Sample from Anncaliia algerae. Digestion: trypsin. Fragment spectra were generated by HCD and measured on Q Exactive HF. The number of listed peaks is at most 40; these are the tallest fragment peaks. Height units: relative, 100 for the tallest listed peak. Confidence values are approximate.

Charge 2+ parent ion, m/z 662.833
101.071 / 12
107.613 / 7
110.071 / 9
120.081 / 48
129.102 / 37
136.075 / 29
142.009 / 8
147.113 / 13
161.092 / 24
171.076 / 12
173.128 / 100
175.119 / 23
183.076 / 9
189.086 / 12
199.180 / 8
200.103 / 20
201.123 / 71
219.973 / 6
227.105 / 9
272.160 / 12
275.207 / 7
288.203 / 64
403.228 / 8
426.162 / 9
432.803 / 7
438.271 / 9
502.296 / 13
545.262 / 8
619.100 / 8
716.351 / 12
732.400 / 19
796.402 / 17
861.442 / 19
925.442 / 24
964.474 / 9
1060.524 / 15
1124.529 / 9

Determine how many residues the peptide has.
11 residues.

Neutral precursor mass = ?
It is 1323.651 Da, since (m/z − 1.00728) × 2 gives that value.

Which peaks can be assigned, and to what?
{"175.119": "y1", "288.203": "y2", "403.228": "y3", "502.296": "y4", "796.402": "y6", "925.442": "y7", "1124.529": "y9", "201.123": "b2", "272.160": "b3", "732.400": "y6-CH4SO", "861.442": "y7-CH4SO", "173.128": "a2", "200.103": "int AQ", "101.071": "immonium Q", "120.081": "immonium F"}

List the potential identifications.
{"SIAQEFM(+15.99)VDIR": 0.99}

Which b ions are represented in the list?
b2 and b3.

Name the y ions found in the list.
y1, y2, y3, y4, y6, y7 and y9.

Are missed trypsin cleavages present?
No.

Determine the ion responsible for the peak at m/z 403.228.
The peak at m/z 403.228 is the ion y3, which here means the last 3 residues (DIR), charge 1+.